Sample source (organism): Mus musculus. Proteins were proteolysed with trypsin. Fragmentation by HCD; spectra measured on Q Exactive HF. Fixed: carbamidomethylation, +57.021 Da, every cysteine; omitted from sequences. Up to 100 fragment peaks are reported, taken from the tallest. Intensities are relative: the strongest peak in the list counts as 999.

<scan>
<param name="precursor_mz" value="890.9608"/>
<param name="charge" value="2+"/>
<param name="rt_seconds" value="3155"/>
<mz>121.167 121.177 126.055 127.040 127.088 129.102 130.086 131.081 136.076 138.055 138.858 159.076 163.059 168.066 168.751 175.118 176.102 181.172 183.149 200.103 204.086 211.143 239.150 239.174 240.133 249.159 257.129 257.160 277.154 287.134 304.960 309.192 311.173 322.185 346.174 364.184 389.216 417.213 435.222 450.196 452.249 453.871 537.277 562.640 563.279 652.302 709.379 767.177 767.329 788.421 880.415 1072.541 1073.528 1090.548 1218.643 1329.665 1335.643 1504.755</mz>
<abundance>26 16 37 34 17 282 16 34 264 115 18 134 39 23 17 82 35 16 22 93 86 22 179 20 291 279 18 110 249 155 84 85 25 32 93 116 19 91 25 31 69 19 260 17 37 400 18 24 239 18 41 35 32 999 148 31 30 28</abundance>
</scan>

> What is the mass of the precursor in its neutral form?
(m/z − 1.00728) × 2 = 1779.907 Da.

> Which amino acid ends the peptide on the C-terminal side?
R, that is, arginine.

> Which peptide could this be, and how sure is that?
{"YLSAQKPLLN(deam)DSQFR": "firm, 99%"}

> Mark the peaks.
m/z 131.081: int SA-CO
m/z 136.076: imm. Y
m/z 159.076: int SA
m/z 175.118: y1
m/z 183.149: int PL-CO
m/z 200.103: int AQ
m/z 211.143: int PL
m/z 249.159: a2
m/z 257.160: int QK
m/z 277.154: b2
m/z 287.134: int SAQ
m/z 322.185: y2
m/z 346.174: b3-H2O
m/z 364.184: b3
m/z 417.213: b4-H2O
m/z 435.222: b4
m/z 537.277: y4
m/z 563.279: b5
m/z 652.302: y5
m/z 709.379: y12²⁺
m/z 767.329: y6
m/z 788.421: b7
m/z 880.415: y7
m/z 1072.541: y9-H2O
m/z 1073.528: y9-NH3
m/z 1090.548: y9
m/z 1218.643: y10
m/z 1329.665: y11-NH3
m/z 1504.755: y13

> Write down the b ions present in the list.
b2, b3, b4, b5 and b7.

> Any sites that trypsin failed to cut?
None were missed.

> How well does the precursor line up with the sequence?
The calculated m/z equals 890.9651; accordingly, the error equals -4.8 ppm.

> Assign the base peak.
Peak at m/z 1090.548, assigned y9: the last 9 residues (PLLNDSQFR), charge 1+.